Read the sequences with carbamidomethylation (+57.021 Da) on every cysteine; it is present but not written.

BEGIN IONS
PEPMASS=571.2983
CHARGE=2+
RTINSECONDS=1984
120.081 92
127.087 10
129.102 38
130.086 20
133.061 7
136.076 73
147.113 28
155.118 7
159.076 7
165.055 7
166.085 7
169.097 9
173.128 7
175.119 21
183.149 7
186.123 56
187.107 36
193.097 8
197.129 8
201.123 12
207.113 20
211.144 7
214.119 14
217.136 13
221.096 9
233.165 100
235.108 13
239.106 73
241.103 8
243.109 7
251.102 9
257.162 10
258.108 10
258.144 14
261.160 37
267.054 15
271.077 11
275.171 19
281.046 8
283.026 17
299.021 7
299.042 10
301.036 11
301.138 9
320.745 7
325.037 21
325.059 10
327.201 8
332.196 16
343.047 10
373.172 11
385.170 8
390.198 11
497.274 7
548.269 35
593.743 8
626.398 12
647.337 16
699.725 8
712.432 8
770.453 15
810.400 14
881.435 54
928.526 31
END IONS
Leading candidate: FIAYVGTDQK
Estimated confidence: secure
Theoretical neutral mass: 1140.5815 Da; Error: +0.5 ppm; Explained intensity: 51%; Bonds covered: 7 of 9; Source protein: Exportin-5 (XPO5, Q9HAV4); Peptide ends: one end was not made by the enzyme; Order not shown by the fragments: F1-I2, G6-T7
Matched peaks: 120.081 [imm. F] | 129.102 [y1-H2O] | 130.086 [y1-NH3] | 136.076 [imm. Y] | 147.113 [y1] | 159.076 [internal GT] | 207.113 [internal AY-CO] | 233.165 [a2] | 235.108 [internal AY] | 257.162 [y2-H2O] | 258.144 [y2-NH3] | 261.160 [b2] | 275.171 [y2] | 332.196 [b3] | 373.172 [y3-NH3] | 390.198 [y3] | 548.269 [y5] | 647.337 [y6] | 810.400 [y7] | 881.435 [y8]

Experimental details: The origin of the sample is Homo sapiens. Conditions of this sample: strain: SMS-CTR; material: rhabdomyosarcoma cell line; genotype: HRAS Q61K mutant; extract: multiplexed kinase inhibitor bead enrichment. Digestion: trypsin. Instrument: Q Exactive HF, HCD.